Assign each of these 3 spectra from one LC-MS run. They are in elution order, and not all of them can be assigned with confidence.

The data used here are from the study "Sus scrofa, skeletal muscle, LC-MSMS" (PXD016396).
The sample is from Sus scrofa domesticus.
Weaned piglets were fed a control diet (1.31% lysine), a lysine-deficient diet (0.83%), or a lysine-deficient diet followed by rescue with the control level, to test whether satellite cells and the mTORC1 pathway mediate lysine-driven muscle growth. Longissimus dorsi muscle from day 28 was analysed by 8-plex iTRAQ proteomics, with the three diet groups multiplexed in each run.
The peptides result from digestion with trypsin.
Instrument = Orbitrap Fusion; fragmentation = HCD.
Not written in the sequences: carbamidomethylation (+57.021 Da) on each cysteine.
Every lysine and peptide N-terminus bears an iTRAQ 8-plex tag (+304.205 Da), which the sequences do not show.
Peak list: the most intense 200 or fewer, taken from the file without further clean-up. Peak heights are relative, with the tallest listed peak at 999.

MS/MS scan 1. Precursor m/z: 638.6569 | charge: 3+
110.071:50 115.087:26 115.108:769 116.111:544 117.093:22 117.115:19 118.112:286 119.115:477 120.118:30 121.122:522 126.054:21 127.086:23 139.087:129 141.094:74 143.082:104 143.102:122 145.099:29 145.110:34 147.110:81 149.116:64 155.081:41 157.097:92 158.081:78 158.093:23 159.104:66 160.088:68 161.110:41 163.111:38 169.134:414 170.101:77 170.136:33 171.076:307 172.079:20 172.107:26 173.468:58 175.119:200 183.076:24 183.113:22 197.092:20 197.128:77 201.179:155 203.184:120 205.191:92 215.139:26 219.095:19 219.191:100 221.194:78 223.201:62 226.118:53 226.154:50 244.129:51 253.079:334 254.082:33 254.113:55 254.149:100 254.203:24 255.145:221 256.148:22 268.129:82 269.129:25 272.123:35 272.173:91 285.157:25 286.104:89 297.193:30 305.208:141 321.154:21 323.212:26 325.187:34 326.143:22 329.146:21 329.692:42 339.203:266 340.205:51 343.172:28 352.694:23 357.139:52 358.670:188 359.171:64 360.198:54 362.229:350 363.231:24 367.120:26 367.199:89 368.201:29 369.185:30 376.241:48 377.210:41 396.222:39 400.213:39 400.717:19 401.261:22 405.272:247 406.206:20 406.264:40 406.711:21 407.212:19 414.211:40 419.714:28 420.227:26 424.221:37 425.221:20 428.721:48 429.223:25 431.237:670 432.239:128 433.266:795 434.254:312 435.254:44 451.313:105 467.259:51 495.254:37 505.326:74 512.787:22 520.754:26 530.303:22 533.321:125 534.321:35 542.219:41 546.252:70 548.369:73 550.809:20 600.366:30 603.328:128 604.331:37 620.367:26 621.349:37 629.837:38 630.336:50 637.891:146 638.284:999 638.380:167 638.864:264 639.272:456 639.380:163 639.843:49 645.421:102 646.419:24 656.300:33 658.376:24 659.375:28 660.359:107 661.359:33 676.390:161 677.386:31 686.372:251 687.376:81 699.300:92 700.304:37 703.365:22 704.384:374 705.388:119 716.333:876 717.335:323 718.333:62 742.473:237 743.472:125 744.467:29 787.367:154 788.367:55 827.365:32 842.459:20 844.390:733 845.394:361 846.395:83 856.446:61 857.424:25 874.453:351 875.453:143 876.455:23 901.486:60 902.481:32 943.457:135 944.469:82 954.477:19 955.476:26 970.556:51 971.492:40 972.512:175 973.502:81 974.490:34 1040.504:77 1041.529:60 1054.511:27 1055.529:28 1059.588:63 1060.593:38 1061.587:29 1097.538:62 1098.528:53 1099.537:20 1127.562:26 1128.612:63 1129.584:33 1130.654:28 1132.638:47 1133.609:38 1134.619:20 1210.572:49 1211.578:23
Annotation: y1 = 175.119; y3 = 360.198; y4 = 431.237; y5 = 546.252; y7 = 716.333; y7++ = 358.670; y8 = 787.367; y9 = 844.390; y10 = 943.457; y11 = 1040.504; y11++ = 520.754; y12 = 1097.538; y13 = 1210.572; b1 = 362.229; b2 = 433.266; b4 = 603.328; b5 = 704.384; b7 = 874.453; b8 = 971.492; y1-NH3 = 158.093; y3-NH3 = 343.172; y4-NH3 = 414.211; y7-NH3 = 699.300; y9-NH3 = 827.365; b5-H2O = 686.372; b7-H2O = 856.446; a2 = 405.272; a5 = 676.390; internal GP-CO = 127.086; internal P(+15.99)G-CO = 143.082; internal GP = 155.081; internal VG = 157.097; internal PV-CO = 169.134; internal P(+15.99)G = 171.076; internal PV = 197.128; internal P(+15.99)GT-H2O = 254.113; internal GPV = 254.149; internal P(+15.99)GP = 268.129; internal P(+15.99)GT = 272.123; internal P(+15.99)GD = 286.104; internal PVGA = 325.187; internal GTP(+15.99)G = 329.146; internal AP(+15.99)GD = 357.139; internal P(+15.99)GPV = 367.199; internal P(+15.99)GPVG = 424.221; internal P(+15.99)GPVGA = 495.254; internal P(+15.99)GDAGQ = 542.219; tag reporter = 115.108; tag reporter = 116.111; tag reporter = 117.115; tag reporter = 118.112; tag reporter = 119.115; tag reporter = 120.118; tag reporter = 121.122; internal PV-CO isotope = 170.136; internal P(+15.99)G isotope = 172.079; y7++ isotope = 359.171; b1 isotope = 363.231; internal P(+15.99)GPV isotope = 368.201; internal P(+15.99)GPVG isotope = 425.221; y4 isotope = 432.239; b4 isotope = 604.331; b5-H2O isotope = 687.376; y7-NH3 isotope = 700.304; b5 isotope = 705.388; y7 isotope = 717.335; y7 2nd isotope = 718.333; y8 isotope = 788.367; y9 isotope = 845.394; y9 2nd isotope = 846.395; b7 isotope = 875.453; b7 2nd isotope = 876.455; y10 isotope = 944.469; y13 isotope = 1211.578
Likeliest peptide: GAP(+15.99)GTP(+15.99)GPVGAP(+15.99)GDAGQR
Match confidence: likely
Other candidates: n/a
Neutral mass: 1912.949 Da

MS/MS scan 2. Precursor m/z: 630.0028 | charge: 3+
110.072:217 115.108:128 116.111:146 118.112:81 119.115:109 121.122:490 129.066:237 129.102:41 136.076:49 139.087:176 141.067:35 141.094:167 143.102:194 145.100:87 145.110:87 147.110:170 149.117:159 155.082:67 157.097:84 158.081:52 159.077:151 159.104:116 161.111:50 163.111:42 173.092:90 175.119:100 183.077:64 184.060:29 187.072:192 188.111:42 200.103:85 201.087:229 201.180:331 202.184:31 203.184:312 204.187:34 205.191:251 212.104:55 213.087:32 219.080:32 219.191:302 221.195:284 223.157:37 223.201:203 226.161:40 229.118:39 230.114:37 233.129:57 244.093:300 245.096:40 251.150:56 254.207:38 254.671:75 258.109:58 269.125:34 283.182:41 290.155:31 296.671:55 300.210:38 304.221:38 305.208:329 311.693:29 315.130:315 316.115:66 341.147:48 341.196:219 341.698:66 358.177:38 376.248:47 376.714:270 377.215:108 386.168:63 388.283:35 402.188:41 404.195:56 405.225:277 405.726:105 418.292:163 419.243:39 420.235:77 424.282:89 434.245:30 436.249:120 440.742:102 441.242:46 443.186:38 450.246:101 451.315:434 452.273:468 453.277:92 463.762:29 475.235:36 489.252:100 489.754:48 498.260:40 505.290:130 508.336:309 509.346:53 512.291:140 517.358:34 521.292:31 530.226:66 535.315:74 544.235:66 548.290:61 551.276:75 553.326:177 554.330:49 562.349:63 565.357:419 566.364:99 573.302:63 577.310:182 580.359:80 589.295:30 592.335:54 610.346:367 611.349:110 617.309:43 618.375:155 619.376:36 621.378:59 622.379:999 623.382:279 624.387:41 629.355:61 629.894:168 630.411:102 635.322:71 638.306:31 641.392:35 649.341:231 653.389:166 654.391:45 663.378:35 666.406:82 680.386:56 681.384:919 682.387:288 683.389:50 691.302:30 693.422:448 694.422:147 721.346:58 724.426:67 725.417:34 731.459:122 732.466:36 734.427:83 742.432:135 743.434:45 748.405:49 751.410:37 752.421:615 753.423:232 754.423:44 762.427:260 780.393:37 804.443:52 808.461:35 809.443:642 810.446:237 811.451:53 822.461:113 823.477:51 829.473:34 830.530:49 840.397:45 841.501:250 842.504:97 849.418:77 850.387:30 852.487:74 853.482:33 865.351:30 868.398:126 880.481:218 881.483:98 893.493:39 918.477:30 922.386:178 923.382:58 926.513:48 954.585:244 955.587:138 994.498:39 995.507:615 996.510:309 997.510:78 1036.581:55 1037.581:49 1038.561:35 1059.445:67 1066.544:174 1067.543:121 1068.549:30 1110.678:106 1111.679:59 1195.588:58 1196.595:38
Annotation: y1 = 451.315; y1++ = 226.161; y2 = 508.336; y2++ = 254.671; y3 = 565.357; y3++ = 283.182; y4 = 622.379; y4++ = 311.693; y5 = 693.422; y6 = 822.461; y7 = 893.493; b1 = 452.273; b2 = 553.326; b3 = 610.346; b4 = 681.384; b5 = 752.421; b6 = 809.443; b7 = 880.481; b8 = 995.507; b9 = 1066.544; b10 = 1195.588; y6-H2O = 804.443; b2-H2O = 535.315; b3-H2O = 592.335; b4-H2O = 663.378; a1 = 424.282; a4 = 653.389; a5 = 724.426; a7 = 852.487; internal GA = 129.066; internal TG = 159.077; internal AE-CO = 173.092; internal AE-H2O = 183.077; internal AD = 187.072; internal GAA = 200.103; internal AE = 201.087; internal TGA-H2O = 212.104; internal TGA = 230.114; internal GAD = 244.093; internal ADA = 258.109; internal AGAD = 315.130; tag reporter = 115.108; tag reporter = 116.111; tag reporter = 118.112; tag reporter = 119.115; tag reporter = 121.122; internal GAD isotope = 245.096; b1 isotope = 453.277; b2 isotope = 554.330; y3 isotope = 566.364; b3 isotope = 611.349; y4 isotope = 623.382; y4 2nd isotope = 624.387; a4 isotope = 654.391; b4 isotope = 682.387; b4 2nd isotope = 683.389; y5 isotope = 694.422; b5 isotope = 753.423; b5 2nd isotope = 754.423; b6 isotope = 810.446; b6 2nd isotope = 811.451; b7 isotope = 881.483; b8 isotope = 996.510; b8 2nd isotope = 997.510; b9 isotope = 1067.543; b9 2nd isotope = 1068.549; b10 isotope = 1196.595
Likeliest peptide: FTGAAGADAEAGGGK
Match confidence: near certain
Other candidates: n/a
Mods: only the fixed ones | Formula: C67[13C]14H130N22[15N]2O27 | Precursor error: -4.3 ppm | Intensity explained: 52% | Neutral mass: 1886.987 Da | Termini: one end was not made by the enzyme

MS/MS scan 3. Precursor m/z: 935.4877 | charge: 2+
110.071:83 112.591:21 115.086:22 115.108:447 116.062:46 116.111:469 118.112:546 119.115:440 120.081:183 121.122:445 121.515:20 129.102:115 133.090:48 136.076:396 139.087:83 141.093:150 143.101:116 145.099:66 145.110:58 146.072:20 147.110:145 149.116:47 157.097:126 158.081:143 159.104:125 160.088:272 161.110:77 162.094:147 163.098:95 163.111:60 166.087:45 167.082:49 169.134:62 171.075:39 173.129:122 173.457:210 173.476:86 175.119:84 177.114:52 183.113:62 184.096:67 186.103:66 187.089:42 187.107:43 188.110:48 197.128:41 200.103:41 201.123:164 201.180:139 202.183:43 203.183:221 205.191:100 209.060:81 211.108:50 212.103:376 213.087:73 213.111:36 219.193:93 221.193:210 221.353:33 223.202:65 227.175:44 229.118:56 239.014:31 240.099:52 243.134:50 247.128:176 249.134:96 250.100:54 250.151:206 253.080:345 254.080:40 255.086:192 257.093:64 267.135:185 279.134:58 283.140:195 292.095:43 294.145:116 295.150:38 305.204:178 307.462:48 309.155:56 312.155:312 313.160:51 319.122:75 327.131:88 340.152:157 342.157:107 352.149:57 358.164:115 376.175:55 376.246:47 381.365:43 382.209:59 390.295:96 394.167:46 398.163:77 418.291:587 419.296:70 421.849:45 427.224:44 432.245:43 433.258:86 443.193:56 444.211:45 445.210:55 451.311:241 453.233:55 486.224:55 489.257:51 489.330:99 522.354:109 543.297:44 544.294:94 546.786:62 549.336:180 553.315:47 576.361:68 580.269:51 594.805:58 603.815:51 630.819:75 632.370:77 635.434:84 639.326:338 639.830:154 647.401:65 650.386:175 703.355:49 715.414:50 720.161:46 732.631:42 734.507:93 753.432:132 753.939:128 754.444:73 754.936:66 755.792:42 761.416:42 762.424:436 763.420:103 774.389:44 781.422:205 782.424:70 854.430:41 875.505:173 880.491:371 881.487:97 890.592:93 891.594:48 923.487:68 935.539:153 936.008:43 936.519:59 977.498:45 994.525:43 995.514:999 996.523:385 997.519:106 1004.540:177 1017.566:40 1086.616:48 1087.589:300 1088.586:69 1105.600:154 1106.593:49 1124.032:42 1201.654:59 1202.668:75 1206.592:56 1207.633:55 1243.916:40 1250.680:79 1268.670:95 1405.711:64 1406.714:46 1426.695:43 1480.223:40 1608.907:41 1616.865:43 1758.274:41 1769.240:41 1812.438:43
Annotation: y1 = 166.087; y2 = 267.135; b1 = 418.291; b2 = 549.336; b3 = 650.386; b4 = 781.422; b5 = 880.491; b6 = 995.514; b11 = 1405.711; b3-H2O = 632.370; b6-H2O = 977.498; a1 = 390.295; a4 = 753.432; internal AAG = 200.103; internal PNA = 283.140; internal VDP = 312.155; internal DPN = 327.131; internal DPNA = 398.163; internal MVDP = 443.193; tag reporter = 115.108; tag reporter = 116.111; tag reporter = 118.112; tag reporter = 119.115; tag reporter = 121.122; internal VDP isotope = 313.160; b1 isotope = 419.296; b4 isotope = 782.424; b5 isotope = 881.487; b6 isotope = 996.523; b6 2nd isotope = 997.519; b11 isotope = 1406.714
Likeliest peptide: IMTMVDPNAAGVVTF
Match confidence: near certain
Other candidates: n/a
Mods: only the fixed ones | Formula: C76[13C]7H136N19[15N]O24S2 | Precursor error: -4.0 ppm | Intensity explained: 34% | Neutral mass: 1868.961 Da | Termini: one end was not made by the enzyme